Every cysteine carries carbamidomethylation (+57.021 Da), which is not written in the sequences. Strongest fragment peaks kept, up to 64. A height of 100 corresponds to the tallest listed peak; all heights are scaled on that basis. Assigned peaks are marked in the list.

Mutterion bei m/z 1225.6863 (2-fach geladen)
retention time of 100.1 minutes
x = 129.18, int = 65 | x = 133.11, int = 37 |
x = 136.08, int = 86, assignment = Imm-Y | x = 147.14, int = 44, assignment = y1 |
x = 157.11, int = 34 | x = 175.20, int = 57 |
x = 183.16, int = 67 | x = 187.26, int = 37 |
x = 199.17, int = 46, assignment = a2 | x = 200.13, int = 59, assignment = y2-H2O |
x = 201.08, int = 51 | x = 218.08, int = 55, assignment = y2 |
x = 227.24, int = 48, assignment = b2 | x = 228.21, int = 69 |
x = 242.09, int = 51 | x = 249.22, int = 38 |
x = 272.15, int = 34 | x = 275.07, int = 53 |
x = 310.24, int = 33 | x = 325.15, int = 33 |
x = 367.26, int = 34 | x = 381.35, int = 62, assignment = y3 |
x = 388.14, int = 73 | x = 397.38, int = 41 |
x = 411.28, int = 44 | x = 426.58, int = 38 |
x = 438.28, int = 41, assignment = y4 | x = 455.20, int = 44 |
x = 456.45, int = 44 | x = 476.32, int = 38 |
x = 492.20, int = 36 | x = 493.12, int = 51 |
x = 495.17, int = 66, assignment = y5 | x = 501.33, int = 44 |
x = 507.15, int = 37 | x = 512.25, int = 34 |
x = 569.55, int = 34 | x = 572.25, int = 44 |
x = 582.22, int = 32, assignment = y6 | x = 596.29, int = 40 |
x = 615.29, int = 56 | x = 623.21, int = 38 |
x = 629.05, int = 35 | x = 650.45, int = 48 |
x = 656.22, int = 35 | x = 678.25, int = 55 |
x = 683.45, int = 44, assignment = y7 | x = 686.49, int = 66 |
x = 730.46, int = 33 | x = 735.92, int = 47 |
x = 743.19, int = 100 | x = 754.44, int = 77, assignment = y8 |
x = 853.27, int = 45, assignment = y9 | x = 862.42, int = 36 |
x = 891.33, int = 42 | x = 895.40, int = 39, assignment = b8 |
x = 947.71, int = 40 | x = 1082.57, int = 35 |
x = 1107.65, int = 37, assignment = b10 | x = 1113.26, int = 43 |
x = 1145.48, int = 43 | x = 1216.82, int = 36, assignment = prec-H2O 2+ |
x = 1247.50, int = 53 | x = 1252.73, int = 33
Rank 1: LLSLNVVRPDTYLLVATSGGYAK (confidence 99%)
Modifications: none
Monoisotopic mass: 2449.3581 Da
Backbone bonds with an ion: 12 of 22
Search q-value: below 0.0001
Protein match: DNA gyrase subunit A (gyrA, P48354)
Residues: 712-734
Residues whose order the peaks leave open: S3-R8, P9-D10, T11-L14

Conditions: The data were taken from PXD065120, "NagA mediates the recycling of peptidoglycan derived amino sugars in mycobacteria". Organism: Mycolicibacterium smegmatis. Protease: trypsin. What were the spectra measured on? Orbitrap Fusion. The fragment scans are low resolution (about ±0.5 m/z).